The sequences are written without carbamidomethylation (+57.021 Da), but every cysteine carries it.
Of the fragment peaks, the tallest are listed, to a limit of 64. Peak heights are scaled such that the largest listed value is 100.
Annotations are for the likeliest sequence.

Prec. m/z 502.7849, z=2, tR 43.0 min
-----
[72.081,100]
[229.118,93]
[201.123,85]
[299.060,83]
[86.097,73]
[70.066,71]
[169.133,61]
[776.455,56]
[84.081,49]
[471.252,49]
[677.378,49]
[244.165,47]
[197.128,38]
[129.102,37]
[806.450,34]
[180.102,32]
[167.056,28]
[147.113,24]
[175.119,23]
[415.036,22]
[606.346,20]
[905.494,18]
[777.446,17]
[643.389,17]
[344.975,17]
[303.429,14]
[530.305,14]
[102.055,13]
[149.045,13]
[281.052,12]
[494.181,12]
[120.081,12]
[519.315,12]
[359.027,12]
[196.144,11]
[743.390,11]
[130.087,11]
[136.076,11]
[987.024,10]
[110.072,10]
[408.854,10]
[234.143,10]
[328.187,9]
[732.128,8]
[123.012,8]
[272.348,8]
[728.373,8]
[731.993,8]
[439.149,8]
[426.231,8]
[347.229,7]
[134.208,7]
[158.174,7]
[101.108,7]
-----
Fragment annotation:
y1 +K 147.113
y2 +S 234.143
y3 +L 347.229
y5 +AT 519.315
y6 +S 606.346
y7 +A 677.378
y8 +V 776.455
y9 +E 905.494
b2 +VE 229.118
b3 +V 328.187
y1-H2O 129.102
y1-NH3 130.087
a2 201.123
immonium V 72.081
immonium K-NH3 84.081
immonium L/I 86.097
immonium K 101.108
immonium E 102.055
Best match: VEVASATLSK
Match confidence: 0.99
PTMs: none
Theoretical neutral mass: 1003.5550 Da
Protein: Phage protein (BATR1942_03660, A0ABN3ZBW3)
Protein positions: 6-15
Organism: Bacillus atrophaeus
Precursor neutral mass: 1003.555 Da
Residues whose order the peaks leave open: A6-T7

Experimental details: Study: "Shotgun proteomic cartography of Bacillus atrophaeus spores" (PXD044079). Species of origin: Bacillus atrophaeus ATCC 9372. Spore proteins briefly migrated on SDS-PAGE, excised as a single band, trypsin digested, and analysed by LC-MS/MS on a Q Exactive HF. Conditions of this sample: strain: ATCC 9372; material: spores; extract: SDS-PAGE single band, trypsin digest. Enzyme used for proteolysis: trypsin. The instrument in this experiment was Q Exactive HF.